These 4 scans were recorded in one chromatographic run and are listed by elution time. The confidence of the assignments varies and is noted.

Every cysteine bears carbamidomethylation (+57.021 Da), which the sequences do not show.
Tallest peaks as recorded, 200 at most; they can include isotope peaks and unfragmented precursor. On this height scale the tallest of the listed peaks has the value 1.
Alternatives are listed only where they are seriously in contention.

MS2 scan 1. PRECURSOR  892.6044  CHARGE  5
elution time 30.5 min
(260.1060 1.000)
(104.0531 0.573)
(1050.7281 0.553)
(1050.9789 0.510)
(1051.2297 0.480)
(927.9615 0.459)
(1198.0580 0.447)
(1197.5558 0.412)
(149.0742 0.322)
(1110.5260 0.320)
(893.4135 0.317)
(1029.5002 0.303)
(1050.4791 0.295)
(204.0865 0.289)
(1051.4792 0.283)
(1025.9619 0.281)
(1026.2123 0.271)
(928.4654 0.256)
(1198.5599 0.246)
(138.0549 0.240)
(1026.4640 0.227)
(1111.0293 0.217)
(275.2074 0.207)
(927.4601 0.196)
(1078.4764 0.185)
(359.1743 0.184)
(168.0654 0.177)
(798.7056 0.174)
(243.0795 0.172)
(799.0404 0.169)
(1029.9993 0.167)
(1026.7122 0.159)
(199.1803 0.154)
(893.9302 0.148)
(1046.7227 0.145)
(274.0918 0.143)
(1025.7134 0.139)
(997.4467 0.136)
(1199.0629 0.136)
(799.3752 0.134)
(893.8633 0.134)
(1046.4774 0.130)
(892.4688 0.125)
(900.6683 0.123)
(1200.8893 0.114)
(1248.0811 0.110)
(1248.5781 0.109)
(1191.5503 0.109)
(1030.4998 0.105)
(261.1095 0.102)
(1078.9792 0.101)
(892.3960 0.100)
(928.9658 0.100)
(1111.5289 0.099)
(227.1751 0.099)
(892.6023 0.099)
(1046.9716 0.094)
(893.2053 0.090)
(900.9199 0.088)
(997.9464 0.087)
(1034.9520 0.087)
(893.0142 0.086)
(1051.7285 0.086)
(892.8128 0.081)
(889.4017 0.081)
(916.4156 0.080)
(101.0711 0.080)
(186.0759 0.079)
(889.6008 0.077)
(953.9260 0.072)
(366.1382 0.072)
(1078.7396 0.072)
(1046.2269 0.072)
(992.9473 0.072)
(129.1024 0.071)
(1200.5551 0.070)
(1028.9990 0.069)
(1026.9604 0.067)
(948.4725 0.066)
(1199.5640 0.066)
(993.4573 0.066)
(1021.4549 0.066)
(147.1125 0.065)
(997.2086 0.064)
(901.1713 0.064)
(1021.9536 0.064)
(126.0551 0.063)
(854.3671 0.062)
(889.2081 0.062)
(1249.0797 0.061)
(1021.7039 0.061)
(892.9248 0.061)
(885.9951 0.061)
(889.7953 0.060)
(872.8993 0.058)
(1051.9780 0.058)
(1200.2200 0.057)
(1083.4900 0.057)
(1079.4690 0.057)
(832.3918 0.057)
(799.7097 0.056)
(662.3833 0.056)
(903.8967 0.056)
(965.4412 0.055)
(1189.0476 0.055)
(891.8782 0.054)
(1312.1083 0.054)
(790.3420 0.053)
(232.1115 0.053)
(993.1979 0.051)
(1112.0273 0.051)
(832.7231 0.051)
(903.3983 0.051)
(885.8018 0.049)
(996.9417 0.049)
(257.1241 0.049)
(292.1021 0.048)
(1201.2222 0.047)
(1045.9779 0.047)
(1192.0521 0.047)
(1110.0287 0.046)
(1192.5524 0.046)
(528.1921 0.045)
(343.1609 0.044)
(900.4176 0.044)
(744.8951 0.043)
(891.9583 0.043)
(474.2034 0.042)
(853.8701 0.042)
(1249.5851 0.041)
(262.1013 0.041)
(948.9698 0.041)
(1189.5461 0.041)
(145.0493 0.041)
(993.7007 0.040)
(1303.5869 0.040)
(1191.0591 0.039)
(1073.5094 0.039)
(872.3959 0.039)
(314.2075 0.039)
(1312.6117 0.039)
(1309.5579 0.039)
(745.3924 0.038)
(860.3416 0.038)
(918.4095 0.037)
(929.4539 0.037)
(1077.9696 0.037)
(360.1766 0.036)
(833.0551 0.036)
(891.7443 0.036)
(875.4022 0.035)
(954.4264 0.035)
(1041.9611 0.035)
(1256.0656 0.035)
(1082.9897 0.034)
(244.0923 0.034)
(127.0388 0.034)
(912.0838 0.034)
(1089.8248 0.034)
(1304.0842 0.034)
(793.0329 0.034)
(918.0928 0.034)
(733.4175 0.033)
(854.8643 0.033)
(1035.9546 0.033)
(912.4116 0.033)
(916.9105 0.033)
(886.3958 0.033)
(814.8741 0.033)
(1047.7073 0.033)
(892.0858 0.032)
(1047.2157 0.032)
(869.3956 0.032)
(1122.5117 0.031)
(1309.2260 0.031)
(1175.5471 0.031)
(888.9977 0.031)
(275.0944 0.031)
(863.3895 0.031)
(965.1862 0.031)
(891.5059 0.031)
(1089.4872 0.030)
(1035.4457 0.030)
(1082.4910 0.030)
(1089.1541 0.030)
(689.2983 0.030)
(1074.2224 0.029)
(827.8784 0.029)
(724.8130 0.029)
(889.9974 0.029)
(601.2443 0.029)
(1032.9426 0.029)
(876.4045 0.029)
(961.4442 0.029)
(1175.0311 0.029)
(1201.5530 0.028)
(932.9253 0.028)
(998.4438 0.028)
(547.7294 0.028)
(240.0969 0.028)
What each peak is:
- imm(Q), 101.0711
- imm(M), 104.0531
- y1-H2O, 129.1024
- y1, 147.1125
- a2, 232.1115
- b2-NH3, 243.0795
- int(QAG), 257.1241
- b2, 260.1060
- b2 M+1, 261.1095
- y2, 275.2074
- int(QVD), 343.1609
- b3, 359.1743
- b3 M+1, 360.1766
- b4, 474.2034
- b9^2+, 547.7294
- y6, 662.3833
- y7, 733.4175
- b13^2+, 790.3420
- y22^3+, 798.7056
- y22^3+ M+1, 799.0404
- y22^3+ M+2, 799.3752
- y22^3+ M+3, 799.7097
- y15^2+, 827.8784
- y23^3+, 832.3918
- y23^3+ M+1, 832.7231
- y23^3+ M+2, 833.0551
- b14^2+, 854.3671
- b14^2+ M+1, 854.8643
- b7, 860.3416
- precursor-NH3^5+, 888.9977
- b17^2+, 1032.9426
- y29^3+, 1089.1541
- y29^3+ M+1, 1089.4872
- y29^3+ M+2, 1089.8248
- y22-NH3^2+, 1189.0476
- y22-NH3^2+ M+1, 1189.5461
- y22^2+, 1197.5558
- y22^2+ M+1, 1198.0580
- y22^2+ M+2, 1198.5599
- y22^2+ M+3, 1199.0629
- y32^3+, 1200.2200
- y32^3+ M+1, 1200.5551
- y32^3+ M+2, 1200.8893
- y32^3+ M+3, 1201.2222
- y23^2+, 1248.0811
- y23^2+ M+1, 1248.5781
- y23^2+ M+2, 1249.0797
- y23^2+ M+3, 1249.5851
- y24-NH3^2+, 1303.5869
- y24-NH3^2+ M+1, 1304.0842
- y24^2+, 1312.1083
- y24^2+ M+1, 1312.6117
Likeliest peptide: MQVDQEEPHVEEQQQQTPAENKAESEEMETSQAGSKDKK at M+1, probable, 85%; or other, outside chance, 15%
Elemental formula: C180H289N53O75S2; Share of listed intensity explained: 30%; From protein: Heat shock 70 kDa protein 4 (HSPA4, P34932); Species: Homo sapiens

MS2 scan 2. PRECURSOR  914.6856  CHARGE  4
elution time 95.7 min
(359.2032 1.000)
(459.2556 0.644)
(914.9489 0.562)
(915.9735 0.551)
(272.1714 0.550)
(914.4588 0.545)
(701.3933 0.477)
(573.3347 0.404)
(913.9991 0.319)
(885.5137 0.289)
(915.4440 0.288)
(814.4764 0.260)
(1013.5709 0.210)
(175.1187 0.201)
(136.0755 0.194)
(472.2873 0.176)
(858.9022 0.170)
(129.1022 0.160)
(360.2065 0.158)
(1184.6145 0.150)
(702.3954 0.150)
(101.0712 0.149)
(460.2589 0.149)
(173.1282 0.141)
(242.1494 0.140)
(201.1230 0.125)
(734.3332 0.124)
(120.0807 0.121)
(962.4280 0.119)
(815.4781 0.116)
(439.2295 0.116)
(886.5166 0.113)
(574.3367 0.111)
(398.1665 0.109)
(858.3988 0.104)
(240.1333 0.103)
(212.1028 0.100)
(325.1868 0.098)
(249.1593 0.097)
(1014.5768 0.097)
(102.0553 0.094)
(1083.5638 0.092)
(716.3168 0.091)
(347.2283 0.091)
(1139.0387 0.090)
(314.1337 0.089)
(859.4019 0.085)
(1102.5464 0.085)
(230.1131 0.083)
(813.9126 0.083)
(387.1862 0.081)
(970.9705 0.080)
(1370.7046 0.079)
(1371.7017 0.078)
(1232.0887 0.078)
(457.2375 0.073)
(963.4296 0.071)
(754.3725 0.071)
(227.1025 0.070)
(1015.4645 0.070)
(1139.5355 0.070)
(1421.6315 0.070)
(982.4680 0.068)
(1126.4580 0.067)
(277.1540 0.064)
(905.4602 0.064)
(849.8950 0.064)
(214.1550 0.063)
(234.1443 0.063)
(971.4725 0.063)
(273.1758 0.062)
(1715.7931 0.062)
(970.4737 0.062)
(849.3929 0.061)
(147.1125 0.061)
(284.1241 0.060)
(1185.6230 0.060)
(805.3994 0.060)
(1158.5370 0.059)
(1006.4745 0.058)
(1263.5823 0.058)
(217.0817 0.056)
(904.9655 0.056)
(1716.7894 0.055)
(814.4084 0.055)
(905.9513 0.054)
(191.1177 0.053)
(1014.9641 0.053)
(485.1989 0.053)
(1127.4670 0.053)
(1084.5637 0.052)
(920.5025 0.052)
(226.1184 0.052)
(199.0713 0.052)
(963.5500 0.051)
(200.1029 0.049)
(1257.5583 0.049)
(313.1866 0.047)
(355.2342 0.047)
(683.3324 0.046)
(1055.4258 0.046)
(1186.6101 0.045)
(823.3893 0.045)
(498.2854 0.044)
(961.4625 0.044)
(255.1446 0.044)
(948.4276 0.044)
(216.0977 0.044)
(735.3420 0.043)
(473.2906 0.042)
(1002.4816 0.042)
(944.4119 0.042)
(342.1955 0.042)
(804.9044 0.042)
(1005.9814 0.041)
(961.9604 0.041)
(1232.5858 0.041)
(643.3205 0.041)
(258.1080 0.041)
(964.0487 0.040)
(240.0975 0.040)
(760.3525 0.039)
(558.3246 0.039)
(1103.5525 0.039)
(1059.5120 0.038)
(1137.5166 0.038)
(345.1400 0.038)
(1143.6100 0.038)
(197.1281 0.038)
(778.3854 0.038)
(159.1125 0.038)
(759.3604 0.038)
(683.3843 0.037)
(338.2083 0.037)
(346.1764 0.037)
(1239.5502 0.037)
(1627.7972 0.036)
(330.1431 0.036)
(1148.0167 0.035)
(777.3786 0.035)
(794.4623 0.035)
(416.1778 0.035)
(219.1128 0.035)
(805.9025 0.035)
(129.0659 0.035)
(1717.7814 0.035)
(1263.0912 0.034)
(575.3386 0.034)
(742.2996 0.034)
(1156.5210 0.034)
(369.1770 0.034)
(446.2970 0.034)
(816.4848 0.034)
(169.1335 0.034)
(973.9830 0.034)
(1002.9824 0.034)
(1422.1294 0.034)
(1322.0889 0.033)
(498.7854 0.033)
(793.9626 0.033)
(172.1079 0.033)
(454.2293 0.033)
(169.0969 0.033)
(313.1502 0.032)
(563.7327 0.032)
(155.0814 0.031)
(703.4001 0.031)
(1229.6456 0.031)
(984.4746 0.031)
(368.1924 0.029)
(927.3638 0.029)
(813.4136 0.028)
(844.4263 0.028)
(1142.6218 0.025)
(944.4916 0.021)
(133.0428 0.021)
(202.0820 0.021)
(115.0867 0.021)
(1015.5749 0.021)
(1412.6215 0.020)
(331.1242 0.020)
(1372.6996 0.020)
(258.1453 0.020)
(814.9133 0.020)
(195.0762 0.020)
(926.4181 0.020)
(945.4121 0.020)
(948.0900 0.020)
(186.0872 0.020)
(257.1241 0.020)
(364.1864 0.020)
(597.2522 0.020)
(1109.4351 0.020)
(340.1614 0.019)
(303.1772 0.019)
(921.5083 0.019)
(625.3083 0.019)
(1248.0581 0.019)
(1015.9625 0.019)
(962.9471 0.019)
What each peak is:
- imm(Q), 101.0712
- a1, 102.0553
- imm(Y), 136.0755
- int(PG), 155.0814
- int(AP), 169.0969
- int(PV-CO), 169.1335
- int(QA-CO), 172.1079
- int(LS-CO), 173.1282
- y1, 175.1187
- int(PV), 197.1281
- int(ES-H2O), 199.0713
- int(QA), 200.1029
- int(LS), 201.1230
- int(NS), 202.0820
- int(TQ-H2O), 212.1028
- int(LQ-CO), 214.1550
- int(ES), 217.0817
- int(EP), 227.1025
- int(TQ), 230.1131
- int(QE-H2O), 240.0975
- b2-H2O, 240.1333
- int(LQ), 242.1494
- y2-NH3, 255.1446
- int(QE), 258.1080
- b2, 258.1453
- y2, 272.1714
- y2 M+1, 273.1758
- int(PGE), 284.1241
- int(QAL), 313.1866
- int(EPS), 314.1337
- int(PVQ), 325.1868
- int(ENS), 331.1242
- y6-H2O^2+, 342.1955
- int(SEQ), 345.1400
- y3, 359.2032
- y3 M+1, 360.2065
- b3-H2O, 369.1770
- b3, 387.1862
- int(PGEN), 398.1665
- int(SEQA), 416.1778
- int(PVQE), 454.2293
- y4, 472.2873
- y4 M+1, 473.2906
- int(PGENS), 485.1989
- y9-H2O^2+, 498.2854
- y9-H2O^2+ M+1, 498.7854
- y5, 573.3347
- y5 M+1, 574.3367
- y5 M+2, 575.3386
- int(PESPGE), 597.2522
- int(PVQETQ), 683.3324
- y6-H2O, 683.3843
- y6, 701.3933
- y6 M+1, 702.3954
- y6 M+2, 703.4001
- b6-H2O, 716.3168
- b6, 734.3332
- b6 M+1, 735.3420
- y15-H2O^2+, 804.9044
- y15-NH3^2+, 805.3994
- y15-NH3^2+ M+1, 805.9025
- y15^2+, 813.9126
- y15^2+ M+1, 814.4084
- y7, 814.4764
- y15^2+ M+2, 814.9133
- y7 M+1, 815.4781
- y7 M+2, 816.4848
- b15-H2O^2+, 849.3929
- b15-H2O^2+ M+1, 849.8950
- b15^2+, 858.3988
- b15^2+ M+1, 858.9022
- b15^2+ M+2, 859.4019
- y8, 885.5137
- y8 M+1, 886.5166
- b8-H2O, 944.4119
- b8-H2O M+1, 945.4121
- y18-H2O^2+, 961.4625
- y18-H2O^2+ M+1, 961.9604
- b8, 962.4280
- b8 M+1, 963.4296
- y18^2+, 970.4737
- y18^2+ M+1, 970.9705
- y18^2+ M+2, 971.4725
- y19^2+, 1005.9814
- y19^2+ M+1, 1006.4745
- y9, 1013.5709
- y9 M+1, 1014.5768
- b18^2+, 1014.9641
- b18^2+ M+1, 1015.4645
- y9 M+2, 1015.5749
- b18^2+ M+2, 1015.9625
- y10, 1142.6218
- b21-NH3^2+, 1148.0167
- b21^2+, 1156.5210
- y11, 1229.6456
- b23-H2O^2+, 1248.0581
- b26-NH3^2+, 1412.6215
- b15, 1715.7931
- b15 M+1, 1716.7894
- b15 M+2, 1717.7814
Likeliest peptide: EKEPSYPMPVQETQAPESPGENSEQALQTLSPR at M+1, probable, 90%
Elemental formula: C155H244N42O58S; Share of listed intensity explained: 55%; From protein: Mitochondrial antiviral-signaling protein (MAVS, Q7Z434); Species: Homo sapiens

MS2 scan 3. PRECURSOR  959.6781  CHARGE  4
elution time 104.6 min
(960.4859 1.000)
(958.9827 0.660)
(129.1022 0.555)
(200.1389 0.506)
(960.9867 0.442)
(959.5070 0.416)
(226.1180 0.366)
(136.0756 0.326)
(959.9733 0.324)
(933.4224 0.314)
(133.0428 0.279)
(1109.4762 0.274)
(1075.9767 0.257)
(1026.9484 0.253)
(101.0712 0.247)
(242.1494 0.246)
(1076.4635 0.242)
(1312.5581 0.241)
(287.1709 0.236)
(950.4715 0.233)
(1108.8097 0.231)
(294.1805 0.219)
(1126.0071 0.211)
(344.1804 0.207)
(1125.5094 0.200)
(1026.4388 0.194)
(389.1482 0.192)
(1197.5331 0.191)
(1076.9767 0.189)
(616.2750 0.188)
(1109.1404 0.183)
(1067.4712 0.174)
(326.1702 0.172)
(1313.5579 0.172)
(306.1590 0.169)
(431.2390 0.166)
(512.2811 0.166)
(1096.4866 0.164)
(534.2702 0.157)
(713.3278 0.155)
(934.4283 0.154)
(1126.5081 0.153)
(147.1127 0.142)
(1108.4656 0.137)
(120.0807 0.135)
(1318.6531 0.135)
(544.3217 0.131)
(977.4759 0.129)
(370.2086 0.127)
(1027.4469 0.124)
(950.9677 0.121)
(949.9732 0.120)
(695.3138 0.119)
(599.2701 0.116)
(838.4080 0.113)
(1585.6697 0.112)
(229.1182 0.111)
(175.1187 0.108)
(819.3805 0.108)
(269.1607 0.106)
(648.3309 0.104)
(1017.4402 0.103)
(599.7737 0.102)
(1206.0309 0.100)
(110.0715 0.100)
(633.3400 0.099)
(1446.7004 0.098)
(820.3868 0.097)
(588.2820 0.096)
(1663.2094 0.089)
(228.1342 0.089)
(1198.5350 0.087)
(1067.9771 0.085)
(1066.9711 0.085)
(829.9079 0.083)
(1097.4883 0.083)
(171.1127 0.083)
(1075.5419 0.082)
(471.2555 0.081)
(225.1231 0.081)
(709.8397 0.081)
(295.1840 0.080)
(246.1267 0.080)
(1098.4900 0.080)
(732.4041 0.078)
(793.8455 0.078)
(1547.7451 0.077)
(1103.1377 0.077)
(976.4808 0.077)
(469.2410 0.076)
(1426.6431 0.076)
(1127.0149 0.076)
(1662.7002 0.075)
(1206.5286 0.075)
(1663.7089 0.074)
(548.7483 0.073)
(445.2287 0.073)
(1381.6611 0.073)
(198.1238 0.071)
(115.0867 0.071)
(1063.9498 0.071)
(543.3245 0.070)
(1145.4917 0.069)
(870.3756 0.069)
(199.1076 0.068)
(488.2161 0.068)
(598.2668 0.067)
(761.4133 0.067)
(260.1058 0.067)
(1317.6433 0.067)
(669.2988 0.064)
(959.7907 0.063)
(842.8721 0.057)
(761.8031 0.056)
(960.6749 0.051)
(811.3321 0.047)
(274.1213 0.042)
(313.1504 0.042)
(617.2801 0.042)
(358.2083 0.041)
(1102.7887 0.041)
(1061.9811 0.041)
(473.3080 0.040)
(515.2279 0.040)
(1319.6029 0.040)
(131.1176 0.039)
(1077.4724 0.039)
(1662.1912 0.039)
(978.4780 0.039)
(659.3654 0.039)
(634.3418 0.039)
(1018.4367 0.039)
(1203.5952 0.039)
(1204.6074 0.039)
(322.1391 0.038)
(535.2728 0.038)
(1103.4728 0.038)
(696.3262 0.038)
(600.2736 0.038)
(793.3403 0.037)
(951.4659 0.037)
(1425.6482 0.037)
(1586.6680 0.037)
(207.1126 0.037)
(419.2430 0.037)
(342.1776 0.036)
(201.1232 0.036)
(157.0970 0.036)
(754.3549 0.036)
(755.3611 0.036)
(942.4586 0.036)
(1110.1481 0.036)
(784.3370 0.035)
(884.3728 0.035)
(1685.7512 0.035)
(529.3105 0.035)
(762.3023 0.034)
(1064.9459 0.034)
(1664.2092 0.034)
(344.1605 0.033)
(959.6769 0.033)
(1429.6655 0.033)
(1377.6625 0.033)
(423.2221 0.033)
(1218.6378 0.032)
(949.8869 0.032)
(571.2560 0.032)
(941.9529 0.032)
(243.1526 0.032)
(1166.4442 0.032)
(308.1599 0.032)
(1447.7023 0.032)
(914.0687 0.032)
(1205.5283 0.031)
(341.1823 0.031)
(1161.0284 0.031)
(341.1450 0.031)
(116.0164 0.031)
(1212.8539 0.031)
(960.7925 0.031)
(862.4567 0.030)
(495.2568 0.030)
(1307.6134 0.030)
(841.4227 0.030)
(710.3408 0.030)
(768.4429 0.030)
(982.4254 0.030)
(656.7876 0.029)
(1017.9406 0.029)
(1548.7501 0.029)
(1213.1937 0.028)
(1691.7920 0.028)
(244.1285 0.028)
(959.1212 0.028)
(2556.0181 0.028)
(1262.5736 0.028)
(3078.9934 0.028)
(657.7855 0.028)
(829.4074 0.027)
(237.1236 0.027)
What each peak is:
- imm(Q), 101.0712
- imm(H), 110.0715
- imm(F), 120.0807
- y1-H2O, 129.1022
- imm(C(cam)), 133.0428
- imm(Y), 136.0756
- y1, 147.1127
- int(PQ-CO), 198.1238
- b2, 200.1389
- int(TV), 201.1232
- int(PQ), 226.1180
- int(VE), 229.1182
- int(CL-CO), 246.1267
- int(VC), 260.1058
- b3-H2O, 269.1607
- int(CL), 274.1213
- b3, 287.1709
- y2, 294.1805
- y2 M+1, 295.1840
- int(PVE-H2O), 308.1599
- int(SPQ), 313.1504
- int(PVE), 326.1702
- int(CLD), 389.1482
- int(PPVE), 423.2221
- y3, 431.2390
- int(VCLD), 488.2161
- b5-NH3, 495.2568
- b5, 512.2811
- y4, 544.3217
- y8^2+, 548.7483
- b11-NH3^2+, 588.2820
- y9^2+, 599.2701
- y9^2+ M+1, 599.7737
- y9^2+ M+2, 600.2736
- int(PQPPVE), 648.3309
- y10^2+, 656.7876
- y11^2+, 713.3278
- y12-H2O^2+, 784.3370
- y12^2+, 793.3403
- y12^2+ M+1, 793.8455
- y6, 819.3805
- y6 M+1, 820.3868
- y13^2+, 842.8721
- y7, 933.4224
- y7 M+1, 934.4283
- b18-H2O^2+, 1017.4402
- b18-H2O^2+ M+1, 1017.9406
- b18-H2O^2+ M+2, 1018.4367
- b18^2+, 1026.4388
- b18^2+ M+1, 1026.9484
- b18^2+ M+2, 1027.4469
- b19-H2O^2+, 1066.9711
- b19-NH3^2+, 1067.4712
- b19-NH3^2+ M+1, 1067.9771
- b19^2+, 1075.9767
- y8, 1096.4866
- y8 M+1, 1097.4883
- y8 M+2, 1098.4900
- y27^3+, 1108.4656
- y27^3+ M+1, 1108.8097
- y27^3+ M+2, 1109.1404
- y27^3+ M+3, 1109.4762
- b20^2+, 1125.5094
- b20^2+ M+1, 1126.0071
- b20^2+ M+2, 1126.5081
- b20^2+ M+3, 1127.0149
- y9, 1197.5331
- y9 M+1, 1198.5350
- b21^2+, 1205.5283
- b21^2+ M+1, 1206.0309
- b21^2+ M+2, 1206.5286
- b12, 1307.6134
- y10, 1312.5581
- y10 M+1, 1313.5579
- y11, 1425.6482
- y11 M+1, 1426.6431
- y12, 1585.6697
- y12 M+1, 1586.6680
Likeliest peptide: AKSPQPPVEEEDEHFDDTVVCLDTYNCDLHFK at M+1, probable, 90%
Elemental formula: C166H244N42O59S2; Share of listed intensity explained: 51%; From protein: Heterogeneous nuclear ribonucleoprotein U (HNRNPU, Q00839); Species: Homo sapiens

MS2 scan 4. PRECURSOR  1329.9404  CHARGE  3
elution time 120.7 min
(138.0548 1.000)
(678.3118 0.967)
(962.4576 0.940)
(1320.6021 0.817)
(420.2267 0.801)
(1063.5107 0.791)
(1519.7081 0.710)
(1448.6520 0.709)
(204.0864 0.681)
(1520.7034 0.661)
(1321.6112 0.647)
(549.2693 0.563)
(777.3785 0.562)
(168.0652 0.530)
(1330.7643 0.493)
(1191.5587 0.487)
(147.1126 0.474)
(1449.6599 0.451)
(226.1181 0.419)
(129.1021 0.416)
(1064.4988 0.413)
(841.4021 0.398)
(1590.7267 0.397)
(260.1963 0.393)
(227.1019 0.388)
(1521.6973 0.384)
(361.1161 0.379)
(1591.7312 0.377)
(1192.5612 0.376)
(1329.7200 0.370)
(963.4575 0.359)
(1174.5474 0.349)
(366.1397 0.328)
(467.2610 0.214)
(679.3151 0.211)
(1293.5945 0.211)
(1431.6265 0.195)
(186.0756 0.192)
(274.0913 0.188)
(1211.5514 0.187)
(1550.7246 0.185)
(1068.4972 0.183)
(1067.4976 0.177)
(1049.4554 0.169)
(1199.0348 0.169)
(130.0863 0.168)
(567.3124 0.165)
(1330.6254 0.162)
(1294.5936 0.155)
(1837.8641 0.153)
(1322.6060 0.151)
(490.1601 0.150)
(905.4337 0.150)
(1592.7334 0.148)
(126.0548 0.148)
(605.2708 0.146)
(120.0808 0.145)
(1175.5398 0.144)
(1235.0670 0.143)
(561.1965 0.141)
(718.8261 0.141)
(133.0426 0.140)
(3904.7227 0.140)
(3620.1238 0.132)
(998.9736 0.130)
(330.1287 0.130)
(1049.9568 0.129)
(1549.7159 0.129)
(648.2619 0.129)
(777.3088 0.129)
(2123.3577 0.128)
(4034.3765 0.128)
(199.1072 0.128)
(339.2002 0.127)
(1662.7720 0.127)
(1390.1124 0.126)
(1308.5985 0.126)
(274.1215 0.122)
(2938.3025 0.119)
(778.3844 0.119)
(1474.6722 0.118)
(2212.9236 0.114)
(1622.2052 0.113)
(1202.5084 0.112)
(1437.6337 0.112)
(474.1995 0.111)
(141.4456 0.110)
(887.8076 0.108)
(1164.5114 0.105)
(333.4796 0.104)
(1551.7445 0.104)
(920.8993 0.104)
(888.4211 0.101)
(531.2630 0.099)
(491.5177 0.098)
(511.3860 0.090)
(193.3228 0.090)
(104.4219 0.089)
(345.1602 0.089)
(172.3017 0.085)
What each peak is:
- y1-H2O, 129.1021
- y1-NH3, 130.0863
- imm(C(cam)), 133.0426
- y1, 147.1126
- int(PQ), 226.1181
- y2, 260.1963
- int(LC), 274.1215
- int(AEE), 330.1287
- int(PQL), 339.2002
- int(LCA), 345.1602
- int(CAE), 361.1161
- y3, 420.2267
- int(PQLQ), 467.2610
- int(LCAE), 474.1995
- int(CAEE), 490.1601
- y4-H2O, 531.2630
- y4, 549.2693
- b5, 567.3124
- y5, 678.3118
- y5 M+1, 679.3151
- b12^2+, 718.8261
- y6, 777.3785
- y6 M+1, 778.3844
- y7, 905.4337
- y8, 962.4576
- y8 M+1, 963.4575
- y9, 1063.5107
- y10, 1191.5587
- y10 M+1, 1192.5612
- b21^2+, 1199.0348
- y11, 1320.6021
- y11 M+1, 1321.6112
- y11 M+2, 1322.6060
- b25-NH3^2+, 1390.1124
- y12-NH3, 1431.6265
- y13, 1519.7081
- y13 M+1, 1520.7034
- y13 M+2, 1521.6973
- b13, 1549.7159
- b13 M+1, 1550.7246
- y14, 1590.7267
- y14 M+1, 1591.7312
- y14 M+2, 1592.7334
Likeliest peptide: LDPQLQLHCSDEISSLCAEEAAAQEQTGQVEECLK at M+1, favoured, 80%; or LDPQLQ[+0.9840]LHCSDEISSLCAEEAAAQEQTGQVEECLK, outside chance, 10%
From protein: Golgi apparatus protein 1 (GLG1, Q92896); Species: Homo sapiens

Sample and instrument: Species: Homo sapiens. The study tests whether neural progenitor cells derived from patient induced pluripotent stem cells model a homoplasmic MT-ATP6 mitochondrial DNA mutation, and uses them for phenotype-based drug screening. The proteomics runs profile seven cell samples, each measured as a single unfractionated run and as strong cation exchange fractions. Recorded for this sample: method: strong cation exchange fractionation; extract: strong cation exchange peptide fraction; fraction: SCX fraction 4. Digested with trypsin. The peptide ions were fragmented by HCD.